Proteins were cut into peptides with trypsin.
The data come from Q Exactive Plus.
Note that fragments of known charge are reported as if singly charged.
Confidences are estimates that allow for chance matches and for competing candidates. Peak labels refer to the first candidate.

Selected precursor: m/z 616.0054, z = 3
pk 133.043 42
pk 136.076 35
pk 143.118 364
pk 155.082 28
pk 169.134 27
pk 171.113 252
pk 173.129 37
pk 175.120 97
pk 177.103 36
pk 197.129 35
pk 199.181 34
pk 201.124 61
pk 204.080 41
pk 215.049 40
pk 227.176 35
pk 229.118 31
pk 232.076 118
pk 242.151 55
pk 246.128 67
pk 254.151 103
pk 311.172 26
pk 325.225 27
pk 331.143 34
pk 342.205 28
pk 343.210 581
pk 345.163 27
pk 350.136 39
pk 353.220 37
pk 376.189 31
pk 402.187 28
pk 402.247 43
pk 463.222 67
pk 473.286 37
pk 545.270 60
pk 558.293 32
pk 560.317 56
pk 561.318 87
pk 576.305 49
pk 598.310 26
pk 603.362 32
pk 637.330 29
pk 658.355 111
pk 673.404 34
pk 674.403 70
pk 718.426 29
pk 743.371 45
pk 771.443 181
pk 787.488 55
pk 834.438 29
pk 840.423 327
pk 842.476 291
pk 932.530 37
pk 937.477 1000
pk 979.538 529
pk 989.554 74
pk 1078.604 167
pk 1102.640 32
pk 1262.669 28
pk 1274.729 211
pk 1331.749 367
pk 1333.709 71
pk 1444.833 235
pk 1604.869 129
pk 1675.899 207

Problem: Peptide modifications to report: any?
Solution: Yes. To be listed: carbamidomethylation on C4.

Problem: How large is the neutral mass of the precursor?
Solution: 1844.994 Da, from (m/z − 1.00728) × 3.

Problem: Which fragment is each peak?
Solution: 175.120 -> y1 +R | 343.210 -> y3 +PA | 545.270 -> y5 +SD | 658.355 -> y6 +L | 771.443 -> y7 +L | 842.476 -> y8 +A | 979.538 -> y9 +H | 1078.604 -> y10 +V | 1274.729 -> y12 +PV | 1331.749 -> y13 +G | 1444.833 -> y14 +L | 1604.869 -> y15 +C[+57.0215] | 1675.899 -> y16 +A | 171.113 -> b2 +AV | 242.151 -> b3 +A | 143.118 -> a2 | 155.082 -> GP internal | 169.134 -> PV-CO internal | 173.129 -> LS-CO internal | 197.129 -> PV internal | 199.181 -> LL-CO internal | 201.124 -> LS internal | 204.080 -> AC[+57.0215]-CO internal | 227.176 -> LL internal | 232.076 -> AC[+57.0215] internal | 254.151 -> GPV internal | 331.143 -> VAC[+57.0215] internal | 345.163 -> AC[+57.0215]L internal | 353.220 -> GPVV internal | 402.187 -> AC[+57.0215]LG internal | 133.043 -> immonium C(cam)

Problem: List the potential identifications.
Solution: AVAC[+57.0215]LGPVVHALLSDPAR [99%]

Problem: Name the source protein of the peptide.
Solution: Alpha/beta hydrolase (P3S46_01800, A0AAW6NI38), residues 151 to 168; the same sequence is also encoded elsewhere (other genes: 2).

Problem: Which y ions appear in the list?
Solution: y1, y3, y5, y6, y7, y8, y9, y10, y12, y13, y14, y15 and y16.

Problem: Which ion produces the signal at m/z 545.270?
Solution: m/z 545.270 corresponds to y5, i.e. the last 5 residues (SDPAR), charge 1+.

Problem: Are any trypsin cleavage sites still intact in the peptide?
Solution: None present.